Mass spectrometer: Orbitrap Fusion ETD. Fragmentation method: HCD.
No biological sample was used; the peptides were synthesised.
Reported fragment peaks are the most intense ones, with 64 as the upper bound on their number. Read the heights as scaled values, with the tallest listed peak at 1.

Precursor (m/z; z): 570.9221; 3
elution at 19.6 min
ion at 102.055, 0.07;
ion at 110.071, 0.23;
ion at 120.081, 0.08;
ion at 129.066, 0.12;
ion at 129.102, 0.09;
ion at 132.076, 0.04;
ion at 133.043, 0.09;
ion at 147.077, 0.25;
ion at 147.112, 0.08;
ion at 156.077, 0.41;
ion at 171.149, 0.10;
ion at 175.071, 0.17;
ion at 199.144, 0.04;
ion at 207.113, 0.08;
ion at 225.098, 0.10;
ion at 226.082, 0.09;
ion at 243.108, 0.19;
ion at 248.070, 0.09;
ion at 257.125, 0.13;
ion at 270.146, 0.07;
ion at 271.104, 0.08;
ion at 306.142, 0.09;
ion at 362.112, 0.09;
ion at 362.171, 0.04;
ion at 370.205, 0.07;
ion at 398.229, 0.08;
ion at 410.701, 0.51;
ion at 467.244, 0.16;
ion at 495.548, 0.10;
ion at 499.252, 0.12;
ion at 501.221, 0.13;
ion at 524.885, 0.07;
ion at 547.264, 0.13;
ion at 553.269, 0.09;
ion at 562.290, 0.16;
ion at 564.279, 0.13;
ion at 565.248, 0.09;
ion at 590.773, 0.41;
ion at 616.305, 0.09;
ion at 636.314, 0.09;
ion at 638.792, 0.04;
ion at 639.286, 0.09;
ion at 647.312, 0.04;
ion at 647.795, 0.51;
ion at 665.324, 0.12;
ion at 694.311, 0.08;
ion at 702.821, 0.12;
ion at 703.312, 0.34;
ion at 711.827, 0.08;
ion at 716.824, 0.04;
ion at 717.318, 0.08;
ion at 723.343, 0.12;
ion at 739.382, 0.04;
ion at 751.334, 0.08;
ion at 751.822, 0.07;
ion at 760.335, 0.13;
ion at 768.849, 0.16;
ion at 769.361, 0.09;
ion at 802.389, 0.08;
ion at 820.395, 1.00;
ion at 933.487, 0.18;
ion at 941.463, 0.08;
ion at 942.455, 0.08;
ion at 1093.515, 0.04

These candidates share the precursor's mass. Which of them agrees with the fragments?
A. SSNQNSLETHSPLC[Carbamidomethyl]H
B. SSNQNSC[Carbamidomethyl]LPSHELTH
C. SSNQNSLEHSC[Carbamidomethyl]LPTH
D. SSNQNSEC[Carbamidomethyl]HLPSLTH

Choice B, SSNQNSC[Carbamidomethyl]LPSHELTH. Matched b and y ions per candidate: 8 for A, 19 for B, 11 for C and 11 for D.

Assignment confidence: 0.99
What each peak is:
immonium E 102.055
immonium H 110.071
y2 2+ 129.066
immonium C(cam) 133.043
a2 147.077
y1 156.077
b2 175.071
int SH 225.098
int NQ 243.108
int SC[Carbamidomethyl] 248.070
y2 257.125
b3-H2O 271.104
int NSC[Carbamidomethyl] 362.112
y6 2+ 362.171
y3 370.205
y7 2+ 410.701
y8 2+ 467.244
y4 499.252
y9 2+ 547.264
int PSHEL 564.279
precursor-NH3 3+ 565.248
y10 2+ 590.773
y5 636.314
y11-H2O 2+ 638.792
y11-NH3 2+ 639.286
y11 2+ 647.795
int PSHELT 665.324
y12-H2O 2+ 702.821
y12-NH3 2+ 703.312
y12 2+ 711.827
y6 723.343
y13-NH3 2+ 760.335
y13 2+ 768.849
y13 2+ isotope 769.361
y7-H2O 802.389
y7 820.395
y8 933.487
y9 1093.515